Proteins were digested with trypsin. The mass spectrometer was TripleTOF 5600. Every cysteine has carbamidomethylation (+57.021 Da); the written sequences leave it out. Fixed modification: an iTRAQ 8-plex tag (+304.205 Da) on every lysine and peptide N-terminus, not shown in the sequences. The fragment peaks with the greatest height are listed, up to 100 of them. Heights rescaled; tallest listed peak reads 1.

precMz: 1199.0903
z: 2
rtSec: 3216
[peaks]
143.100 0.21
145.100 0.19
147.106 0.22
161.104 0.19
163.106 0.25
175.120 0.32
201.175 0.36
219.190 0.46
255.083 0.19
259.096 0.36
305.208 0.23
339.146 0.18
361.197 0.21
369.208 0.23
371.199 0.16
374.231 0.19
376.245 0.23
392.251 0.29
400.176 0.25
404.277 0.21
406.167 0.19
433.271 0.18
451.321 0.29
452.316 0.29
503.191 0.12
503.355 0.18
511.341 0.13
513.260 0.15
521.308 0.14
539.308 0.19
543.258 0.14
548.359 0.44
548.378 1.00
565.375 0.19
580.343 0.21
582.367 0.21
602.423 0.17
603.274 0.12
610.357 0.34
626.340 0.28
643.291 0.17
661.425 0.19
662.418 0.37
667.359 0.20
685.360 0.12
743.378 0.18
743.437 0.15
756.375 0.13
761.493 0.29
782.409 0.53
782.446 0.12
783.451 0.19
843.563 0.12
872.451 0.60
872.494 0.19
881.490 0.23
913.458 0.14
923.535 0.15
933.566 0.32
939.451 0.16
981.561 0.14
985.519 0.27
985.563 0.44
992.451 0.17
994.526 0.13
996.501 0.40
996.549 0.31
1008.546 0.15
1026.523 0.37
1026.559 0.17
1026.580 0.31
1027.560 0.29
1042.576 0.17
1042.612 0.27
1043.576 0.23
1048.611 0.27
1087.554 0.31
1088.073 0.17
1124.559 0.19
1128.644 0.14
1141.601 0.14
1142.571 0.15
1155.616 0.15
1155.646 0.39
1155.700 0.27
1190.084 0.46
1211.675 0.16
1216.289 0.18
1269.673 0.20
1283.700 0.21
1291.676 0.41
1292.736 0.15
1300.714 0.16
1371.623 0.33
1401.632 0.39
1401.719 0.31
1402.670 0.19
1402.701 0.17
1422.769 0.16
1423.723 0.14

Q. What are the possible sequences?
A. SFAGDVDMEDLGFNSFWR
Confidence: 0.99
Lower-ranked matches: none found

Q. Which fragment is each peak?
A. 175.120 y1; 361.197 y2; 1026.523 y8; 1401.632 y11; 392.251 b1; 539.308 b2; 610.357 b3; 667.359 b4; 782.409 b5; 881.490 b6; 996.501 b7; 1371.623 b10; 521.308 b2-H2O; 582.367 a3; 1190.084 parent-H2O^2+
Probable co-eluting peptide: AGFYEIGIGAGLESMSTNAMGWDGDVNPK, 3+, precursor 1199.29. Ions: 451.321 y1; 548.378 y2; 580.343 b3; 662.418 y3; 761.493 y4; 872.451 b5; 1155.646 b8; 1283.700 b10; 1291.676 y9